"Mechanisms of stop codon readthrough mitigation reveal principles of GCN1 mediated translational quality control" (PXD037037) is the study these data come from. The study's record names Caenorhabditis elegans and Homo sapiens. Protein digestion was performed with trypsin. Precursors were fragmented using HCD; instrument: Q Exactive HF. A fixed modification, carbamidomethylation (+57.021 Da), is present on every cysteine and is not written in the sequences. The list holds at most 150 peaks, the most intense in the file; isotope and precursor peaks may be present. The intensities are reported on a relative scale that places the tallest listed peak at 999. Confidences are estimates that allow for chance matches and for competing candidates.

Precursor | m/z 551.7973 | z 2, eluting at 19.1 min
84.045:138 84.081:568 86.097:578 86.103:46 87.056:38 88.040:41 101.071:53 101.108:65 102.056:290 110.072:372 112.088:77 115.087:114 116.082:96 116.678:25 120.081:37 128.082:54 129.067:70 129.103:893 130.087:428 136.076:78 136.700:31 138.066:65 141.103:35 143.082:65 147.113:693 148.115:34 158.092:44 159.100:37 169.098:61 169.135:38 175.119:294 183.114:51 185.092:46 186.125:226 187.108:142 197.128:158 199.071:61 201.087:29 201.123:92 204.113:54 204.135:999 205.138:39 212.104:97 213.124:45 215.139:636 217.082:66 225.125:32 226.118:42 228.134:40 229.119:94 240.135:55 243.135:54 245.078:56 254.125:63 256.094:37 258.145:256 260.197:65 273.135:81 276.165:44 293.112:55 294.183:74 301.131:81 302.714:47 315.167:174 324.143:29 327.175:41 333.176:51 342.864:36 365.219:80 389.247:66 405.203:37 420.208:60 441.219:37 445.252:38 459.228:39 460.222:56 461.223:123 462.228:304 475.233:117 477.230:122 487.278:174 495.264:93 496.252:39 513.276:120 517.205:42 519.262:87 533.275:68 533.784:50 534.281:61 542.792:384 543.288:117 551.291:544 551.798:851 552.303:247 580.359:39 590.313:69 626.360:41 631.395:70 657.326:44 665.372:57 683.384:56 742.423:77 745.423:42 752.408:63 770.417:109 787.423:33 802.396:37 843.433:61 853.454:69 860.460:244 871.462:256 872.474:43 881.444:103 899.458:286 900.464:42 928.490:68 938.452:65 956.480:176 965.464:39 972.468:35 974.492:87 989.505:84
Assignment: EINRLGSEGK, probability 0.99
Modified residues: none | Chemical formula: C45H79N15O17 | Calculated monoisotopic mass: 1101.5778 Da | Precursor error: +2.0 ppm | Organism: Caenorhabditis elegans | Precursor neutral mass: 1101.580 Da
Peak assignments: 84.05 is imm. E-18, 84.08 is imm. K-17, 86.10 is imm. L/I, 87.06 is imm. N, 101.11 is imm. K, 102.06 is a1, 112.09 is imm. R-17, 129.10 is y1-18, 130.09 is y1-17, 147.11 is y1, 148.12 is y1+i, 186.13 is y2-18, 187.11 is y2-17, 199.07 is int. SE-18, 204.14 is y2, 205.14 is y2+i, 215.14 is a2, 217.08 is int. SE, 225.13 is b2-18, 228.13 is int. IN, 240.14 is int. LGS-18, 243.14 is b2, 258.15 is int. LGS, 315.17 is y3-18, 333.18 is y3, 420.21 is y4, 477.23 is y5, 487.28 is y9^2, 495.26 is b4-18, 496.25 is b4-17, 513.28 is b4, 542.79 is precursor-18^2, 551.80 is precursor^2, 552.30 is precursor^2+i, 590.31 is y6, 626.36 is b5, 665.37 is b6-18, 683.38 is b6, 742.42 is a7, 752.41 is b7-18, 770.42 is b7, 843.43 is y8-17, 860.46 is y8, 871.46 is a8, 881.44 is b8-18, 899.46 is b8, 900.46 is b8+i, 928.49 is a9, 956.48 is b9